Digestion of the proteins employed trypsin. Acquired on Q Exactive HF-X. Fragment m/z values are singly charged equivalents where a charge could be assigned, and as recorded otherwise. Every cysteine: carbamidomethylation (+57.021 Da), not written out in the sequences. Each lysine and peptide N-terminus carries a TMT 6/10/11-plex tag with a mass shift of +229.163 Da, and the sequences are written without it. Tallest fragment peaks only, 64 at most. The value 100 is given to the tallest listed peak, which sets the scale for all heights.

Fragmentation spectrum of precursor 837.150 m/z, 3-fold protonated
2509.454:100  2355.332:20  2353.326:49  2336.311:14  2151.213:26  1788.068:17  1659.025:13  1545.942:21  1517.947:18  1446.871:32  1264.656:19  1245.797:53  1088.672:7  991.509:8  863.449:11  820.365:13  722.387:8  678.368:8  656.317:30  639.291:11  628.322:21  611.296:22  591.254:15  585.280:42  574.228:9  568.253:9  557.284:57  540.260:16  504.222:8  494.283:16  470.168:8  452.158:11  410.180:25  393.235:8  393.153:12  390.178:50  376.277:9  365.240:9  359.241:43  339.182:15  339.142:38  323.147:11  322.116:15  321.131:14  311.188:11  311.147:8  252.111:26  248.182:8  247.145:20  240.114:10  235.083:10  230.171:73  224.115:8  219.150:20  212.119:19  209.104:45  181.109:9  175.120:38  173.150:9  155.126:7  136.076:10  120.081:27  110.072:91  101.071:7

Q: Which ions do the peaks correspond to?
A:
m/z 2509.454: precursor
m/z 230.171: cleaved tag
m/z 1245.797: b4
m/z 359.241: y3
m/z 175.120: y1
m/z 1446.871: b6
m/z 120.081: immonium F
m/z 2151.213: b12
m/z 1545.942: b7
m/z 1264.656: y11
m/z 1517.947: a7
m/z 1788.068: b9
m/z 1659.025: b8
m/z 722.387: y6

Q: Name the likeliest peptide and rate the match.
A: KKWDSNVIETFDIAR (99%)